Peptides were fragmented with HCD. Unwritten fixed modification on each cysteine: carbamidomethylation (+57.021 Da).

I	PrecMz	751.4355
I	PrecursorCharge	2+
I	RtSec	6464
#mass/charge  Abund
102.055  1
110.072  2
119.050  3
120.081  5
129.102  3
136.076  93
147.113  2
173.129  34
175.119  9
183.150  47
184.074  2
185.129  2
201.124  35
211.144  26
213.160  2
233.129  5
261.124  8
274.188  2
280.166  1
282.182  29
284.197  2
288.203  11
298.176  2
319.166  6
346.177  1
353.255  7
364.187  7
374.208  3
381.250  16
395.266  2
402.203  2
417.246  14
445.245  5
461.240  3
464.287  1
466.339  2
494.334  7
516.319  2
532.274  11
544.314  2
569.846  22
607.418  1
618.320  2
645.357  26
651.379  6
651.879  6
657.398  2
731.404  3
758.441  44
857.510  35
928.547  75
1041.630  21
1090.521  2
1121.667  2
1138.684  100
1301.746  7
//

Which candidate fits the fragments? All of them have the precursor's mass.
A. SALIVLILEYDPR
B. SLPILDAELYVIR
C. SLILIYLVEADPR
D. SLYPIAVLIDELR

D; SLYPIAVLIDELR.

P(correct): 99%
Assigned peaks: imm. E 102.055, imm. Y 136.076, a2 173.129, y1 175.119, int(PI-CO) 183.150, int(IA) 185.129, b2 201.124, int(PI) 211.144, int(VL) 213.160, int(YP-CO) 233.129, int(YP) 261.124, int(PIA) 282.182, int(IAV) 284.197, y2 288.203, b3-H2O 346.177, b3 364.187, int(LYP) 374.208, int(PIAV) 381.250, y3 417.246, int(YPIA) 445.245, b4 461.240, int(PIAVL) 494.334, y4 532.274, y10++ 569.846, int(PIAVLI) 607.418, b6 645.357, y11++ 651.379, y11++ isotope 651.879, y6 758.441, b8 857.510, y8 928.547, y9 1041.630, y10-NH3 1121.667, y10 1138.684, y11 1301.746